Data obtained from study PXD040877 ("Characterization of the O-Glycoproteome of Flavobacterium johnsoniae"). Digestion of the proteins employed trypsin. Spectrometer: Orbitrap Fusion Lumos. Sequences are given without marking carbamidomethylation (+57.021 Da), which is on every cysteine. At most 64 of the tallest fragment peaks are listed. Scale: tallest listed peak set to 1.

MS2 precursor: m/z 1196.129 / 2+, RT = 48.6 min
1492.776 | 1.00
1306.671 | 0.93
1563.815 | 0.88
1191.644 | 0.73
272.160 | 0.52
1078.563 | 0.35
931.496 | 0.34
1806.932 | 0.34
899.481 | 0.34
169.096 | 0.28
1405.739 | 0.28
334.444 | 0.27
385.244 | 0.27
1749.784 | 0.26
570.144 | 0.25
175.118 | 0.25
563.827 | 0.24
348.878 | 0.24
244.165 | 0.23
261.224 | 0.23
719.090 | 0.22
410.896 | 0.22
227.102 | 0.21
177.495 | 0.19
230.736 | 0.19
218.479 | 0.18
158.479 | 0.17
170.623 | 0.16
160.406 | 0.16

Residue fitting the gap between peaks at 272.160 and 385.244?
Observed difference: 113.084. Matching residue: leucine or isoleucine (L/I). Residue mass: 113.084.

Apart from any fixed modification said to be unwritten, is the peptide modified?
Nope.

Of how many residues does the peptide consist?
Its length is 22 residues.

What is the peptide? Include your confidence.
TGIIAEDKASVDLFNNITNSLR, probability 99%

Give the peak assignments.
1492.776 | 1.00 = y13
1306.671 | 0.93 = y11
1563.815 | 0.88 = y14
1191.644 | 0.73 = y10
272.160 | 0.52 = b3
1078.563 | 0.35 = y9
931.496 | 0.34 = y8
1806.932 | 0.34 = y16
899.481 | 0.34 = b9
169.096 | 0.28 = none
1405.739 | 0.28 = y12
334.444 | 0.27 = none
385.244 | 0.27 = b4
1749.784 | 0.26 = none
570.144 | 0.25 = none
175.118 | 0.25 = y1
563.827 | 0.24 = none
348.878 | 0.24 = none
244.165 | 0.23 = a3
261.224 | 0.23 = none
719.090 | 0.22 = none
410.896 | 0.22 = none
227.102 | 0.21 = none
177.495 | 0.19 = none
230.736 | 0.19 = none
218.479 | 0.18 = none
158.479 | 0.17 = none
170.623 | 0.16 = none
160.406 | 0.16 = none

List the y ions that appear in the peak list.
y1, y8, y9, y10, y11, y12, y13, y14 and y16.

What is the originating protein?
Xaa-Pro aminopeptidase (Fjoh_0276, A5FN99), residues 182 to 203.